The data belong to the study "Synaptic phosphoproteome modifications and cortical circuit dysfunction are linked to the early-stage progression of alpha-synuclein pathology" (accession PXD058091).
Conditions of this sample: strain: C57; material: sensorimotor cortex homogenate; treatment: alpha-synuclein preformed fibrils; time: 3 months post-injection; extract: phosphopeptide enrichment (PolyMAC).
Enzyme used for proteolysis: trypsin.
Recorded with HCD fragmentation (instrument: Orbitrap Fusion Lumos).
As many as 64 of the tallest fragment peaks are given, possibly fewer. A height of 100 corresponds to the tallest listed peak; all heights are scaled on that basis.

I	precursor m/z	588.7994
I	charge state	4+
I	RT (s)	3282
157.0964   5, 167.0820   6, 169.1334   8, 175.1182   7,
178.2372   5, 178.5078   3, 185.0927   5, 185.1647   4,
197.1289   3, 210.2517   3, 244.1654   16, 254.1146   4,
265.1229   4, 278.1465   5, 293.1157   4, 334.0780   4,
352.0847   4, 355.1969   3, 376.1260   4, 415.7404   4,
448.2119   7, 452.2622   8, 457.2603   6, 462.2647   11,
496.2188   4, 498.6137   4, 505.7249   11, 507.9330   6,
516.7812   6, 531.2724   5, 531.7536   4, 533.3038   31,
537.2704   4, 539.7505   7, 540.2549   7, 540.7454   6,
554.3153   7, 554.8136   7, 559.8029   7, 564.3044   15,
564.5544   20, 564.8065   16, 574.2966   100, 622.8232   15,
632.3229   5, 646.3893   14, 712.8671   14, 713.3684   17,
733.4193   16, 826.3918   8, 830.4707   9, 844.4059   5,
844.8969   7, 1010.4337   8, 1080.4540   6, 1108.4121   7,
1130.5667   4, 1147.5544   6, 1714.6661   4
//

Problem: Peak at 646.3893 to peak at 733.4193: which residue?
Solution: The observed gap, 87.0300, agrees with the residue mass of serine (S), 87.0320.

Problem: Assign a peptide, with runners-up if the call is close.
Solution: ARPRPLPDEDPPT(+79.97)PSIASLSR
Assignment confidence: 0.99

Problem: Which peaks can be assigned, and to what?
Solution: 157.0964: int PS-CO, 167.0820: int PS-H2O, 175.1182: y_1, 185.0927: int PS, 376.1260: int PPT(+79.97), 415.7404: y_8^2, 452.2622: b_8^2, 457.2603: y_9-H3PO4^2, 462.2647: y_4, 516.7812: b_9^2, 533.3038: y_5, 554.3153: y_11-H3PO4^2, 554.8136: y_11-H3PO4^2 M+1, 564.3044: prec-H3PO4^4, 564.5544: prec-H3PO4^4 M+1, 564.8065: prec-H3PO4^4 M+2, 574.2966: b_10^2, 622.8232: b_11^2, 646.3893: y_6, 712.8671: b_13-H3PO4^2, 713.3684: b_13-H3PO4^2 M+1, 733.4193: y_7, 830.4707: y_8, 844.8969: b_15-H2O^2, 1130.5667: b_10-NH3

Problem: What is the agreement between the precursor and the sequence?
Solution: +2.1 ppm, based on a calculated m/z of 588.7981.

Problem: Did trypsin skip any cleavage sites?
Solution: No missed sites.

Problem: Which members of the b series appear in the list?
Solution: b8, b9, b10 and b11.